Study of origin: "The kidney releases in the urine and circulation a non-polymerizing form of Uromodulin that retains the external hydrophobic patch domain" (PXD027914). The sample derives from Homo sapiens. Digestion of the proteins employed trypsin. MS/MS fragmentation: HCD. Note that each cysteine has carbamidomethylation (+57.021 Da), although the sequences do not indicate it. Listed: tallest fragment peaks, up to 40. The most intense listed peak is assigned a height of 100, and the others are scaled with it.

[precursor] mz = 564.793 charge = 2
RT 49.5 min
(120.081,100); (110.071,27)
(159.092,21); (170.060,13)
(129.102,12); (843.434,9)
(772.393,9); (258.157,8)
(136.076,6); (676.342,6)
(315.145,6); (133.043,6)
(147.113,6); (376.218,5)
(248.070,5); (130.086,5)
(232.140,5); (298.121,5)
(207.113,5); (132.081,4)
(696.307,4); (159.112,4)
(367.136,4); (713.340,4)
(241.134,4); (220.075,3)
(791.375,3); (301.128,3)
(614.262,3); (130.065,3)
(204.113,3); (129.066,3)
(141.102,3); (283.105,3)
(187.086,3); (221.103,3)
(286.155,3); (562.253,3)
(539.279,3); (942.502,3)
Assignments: 232.140 [y2 +GR]; 562.253 [y5 +NTD]; 772.393 [y7 +PL]; 843.434 [y8 +A]; 942.502 [y9 +V]; 286.155 [b2 +WV]; 258.157 [a2]; 159.092 [immonium W]
Candidate: WVAPLNTDGR
Est. probability: 0.90
Runners-up: none in contention
Modified residues: none
Molecular formula: C50H77N15O15
Explained intensity: 18%
Bonds covered: 5 of 9
Source protein: Olfactomedin-4 (OLFM4, Q6UX06)
Taxon: Homo sapiens
Observed mass: 1127.571 Da
Specificity: one end was not made by the enzyme
Stretches of unproven order: P4-L5, N6-D8, G9-R10